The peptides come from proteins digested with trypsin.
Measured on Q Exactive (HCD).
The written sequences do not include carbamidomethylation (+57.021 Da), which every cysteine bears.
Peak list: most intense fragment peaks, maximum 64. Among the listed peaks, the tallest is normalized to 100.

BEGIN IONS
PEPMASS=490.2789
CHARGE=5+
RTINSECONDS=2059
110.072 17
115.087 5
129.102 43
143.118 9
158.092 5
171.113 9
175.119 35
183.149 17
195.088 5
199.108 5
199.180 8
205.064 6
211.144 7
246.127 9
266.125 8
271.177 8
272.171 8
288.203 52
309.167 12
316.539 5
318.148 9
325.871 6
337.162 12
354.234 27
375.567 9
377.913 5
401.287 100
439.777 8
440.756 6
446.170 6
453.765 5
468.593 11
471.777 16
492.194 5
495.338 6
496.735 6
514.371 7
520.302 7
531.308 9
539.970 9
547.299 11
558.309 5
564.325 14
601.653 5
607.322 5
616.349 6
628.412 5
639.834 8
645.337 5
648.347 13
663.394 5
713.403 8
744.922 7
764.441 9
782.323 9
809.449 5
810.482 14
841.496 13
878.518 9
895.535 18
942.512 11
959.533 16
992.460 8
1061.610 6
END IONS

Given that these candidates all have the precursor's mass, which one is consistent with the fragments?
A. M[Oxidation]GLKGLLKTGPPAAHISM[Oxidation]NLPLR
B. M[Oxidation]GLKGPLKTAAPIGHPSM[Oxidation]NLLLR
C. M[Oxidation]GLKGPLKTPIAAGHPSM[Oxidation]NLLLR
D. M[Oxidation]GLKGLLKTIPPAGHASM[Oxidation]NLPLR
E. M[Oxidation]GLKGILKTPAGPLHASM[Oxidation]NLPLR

C (M[Oxidation]GLKGPLKTPIAAGHPSM[Oxidation]NLLLR). b and y ions with a match: 7 for A, 15 for B, 17 for C, 5 for D and 5 for E.

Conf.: near certain
Interpreted peaks: H immonium = 110.072, internal GL-CO = 143.118, y1-NH3 = 158.092, internal GL = 171.113, y1 = 175.119, internal PL-CO = 183.149, internal GH = 195.088, internal TP = 199.108, b2 = 205.064, internal PL = 211.144, internal AGH = 266.125, y2-NH3 = 271.177, y2 = 288.203, b3 = 318.148, internal AAGH = 337.162, y3 = 401.287, internal PSM[Oxidation]N = 446.170, b9++ = 471.777, y4 = 514.371, b10++ = 520.302, internal PIAAGH = 547.299, b17+++ = 558.309, b18+++ = 607.322, y12-CH4SO++ = 616.349, y5 = 628.412, y12-NH3++ = 639.834, b19+++ = 645.337, y12++ = 648.347, b7 = 713.403, b15++ = 744.922, b8 = 841.496, y8-CH4SO = 895.535, y8-NH3 = 942.512, y8 = 959.533